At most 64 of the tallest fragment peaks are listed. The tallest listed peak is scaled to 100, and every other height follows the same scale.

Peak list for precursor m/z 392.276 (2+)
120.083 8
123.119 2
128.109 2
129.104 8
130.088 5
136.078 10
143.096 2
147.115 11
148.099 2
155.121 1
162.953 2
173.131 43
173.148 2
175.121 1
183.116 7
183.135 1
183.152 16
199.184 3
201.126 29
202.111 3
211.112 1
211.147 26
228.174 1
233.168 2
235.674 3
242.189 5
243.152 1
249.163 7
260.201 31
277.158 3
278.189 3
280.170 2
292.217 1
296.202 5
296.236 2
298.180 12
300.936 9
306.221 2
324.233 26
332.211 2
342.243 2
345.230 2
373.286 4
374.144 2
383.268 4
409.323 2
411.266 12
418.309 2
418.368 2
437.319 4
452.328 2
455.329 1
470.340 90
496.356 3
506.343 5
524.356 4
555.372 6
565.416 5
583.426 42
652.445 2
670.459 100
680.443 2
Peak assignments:
mz,ion
147.115,y1+ +K
260.201,y2+ +L
373.286,y3+ +I
470.340,y4+ +P
235.674,y4++
583.426,y5+ +L
292.217,y5++
670.459,y6+ +S
201.126,b2+ +IS
411.266,b4+ +LP
524.356,b5+ +I
129.104,y1-H2O+
130.088,y1-NH3+
242.189,y2-H2O+
452.328,y4-H2O+
652.445,y6-H2O+
183.116,b2-H2O+
296.202,b3-H2O+
506.343,b5-H2O+
173.131,a2+
496.356,a5+
383.268,prec-H2O++
183.152,int(LP-CO)
211.147,int(LP)
280.170,int(SLP-H2O)
298.180,int(SLP)
324.233,int(LPI)
437.319,int(LPIL)
First choice: ISLPILK (very strong, 99%)
Modified residues: none
Theoretical neutral mass: 782.5266 Da
Matched intensity: 84%
Bonds covered: 6 of 6
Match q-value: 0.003
Neutral mass: 782.537 Da
Order taken from the database: none

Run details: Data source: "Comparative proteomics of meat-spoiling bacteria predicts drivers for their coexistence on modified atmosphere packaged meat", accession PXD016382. Experimental condition: material: bacterial cells; medium: meat simulation medium; time: exponential growth phase. Peptides were produced with trypsin as the protease. Fragmentation was carried out by HCD, with Q Exactive HF-X as the instrument.